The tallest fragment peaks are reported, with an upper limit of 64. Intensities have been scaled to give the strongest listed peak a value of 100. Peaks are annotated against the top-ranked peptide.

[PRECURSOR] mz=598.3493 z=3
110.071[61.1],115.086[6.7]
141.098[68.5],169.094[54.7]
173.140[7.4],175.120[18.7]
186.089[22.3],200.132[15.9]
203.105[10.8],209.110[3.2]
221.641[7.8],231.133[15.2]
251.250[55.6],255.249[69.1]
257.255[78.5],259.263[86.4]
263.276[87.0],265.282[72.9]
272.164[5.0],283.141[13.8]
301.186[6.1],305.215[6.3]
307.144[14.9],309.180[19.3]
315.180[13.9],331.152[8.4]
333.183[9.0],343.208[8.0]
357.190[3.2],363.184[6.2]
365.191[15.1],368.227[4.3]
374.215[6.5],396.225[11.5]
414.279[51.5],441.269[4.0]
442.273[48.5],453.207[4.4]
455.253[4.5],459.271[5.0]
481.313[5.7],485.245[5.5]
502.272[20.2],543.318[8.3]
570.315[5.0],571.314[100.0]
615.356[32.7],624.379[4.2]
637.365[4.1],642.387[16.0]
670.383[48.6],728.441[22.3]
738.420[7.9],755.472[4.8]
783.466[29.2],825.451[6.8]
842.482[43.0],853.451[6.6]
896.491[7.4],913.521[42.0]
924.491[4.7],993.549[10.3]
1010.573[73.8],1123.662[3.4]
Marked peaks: 110.071 is Imm-H, 175.120 is y1, 186.089 is int. AN, 221.641 is b1++, 283.141 is int. PAN, 305.215 is tag ion, 357.190 is y3-NH3, 374.215 is y3, 396.225 is int. LPAN, 414.279 is a1, 442.273 is b1, 485.245 is y4-NH3, 502.272 is y4, 543.318 is a2, 571.314 is b2, 615.356 is y5, 637.365 is int. PANLIQ, 642.387 is a3, 670.383 is b3, 728.441 is y6, 755.472 is a4, 783.466 is b4, 825.451 is y7-NH3, 842.482 is y7, 896.491 is y8-NH3, 913.521 is y8, 993.549 is y9-NH3, 1010.573 is y9, 1123.662 is y10
Likeliest peptide: (tmtpro)-HEVLPANLIQAQR
Probability correct: 99%
Molecular formula: C73[13C]7H134N22[15N]2O22
Calculated monoisotopic mass: 1792.0280 Da
Precursor error: -1.1 ppm
Backbone bonds with an ion: 11 of 12

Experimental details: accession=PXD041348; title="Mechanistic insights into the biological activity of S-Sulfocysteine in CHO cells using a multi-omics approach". Source species: Cricetulus griseus. Sample conditions: run type: fraction series; strain: CHO-K1 GS; material: cells; extract: tryptic peptides, high pH reversed-phase fraction; fraction: fraction 3. The proteins had been digested by trypsin. Instrument = timsTOF Pro.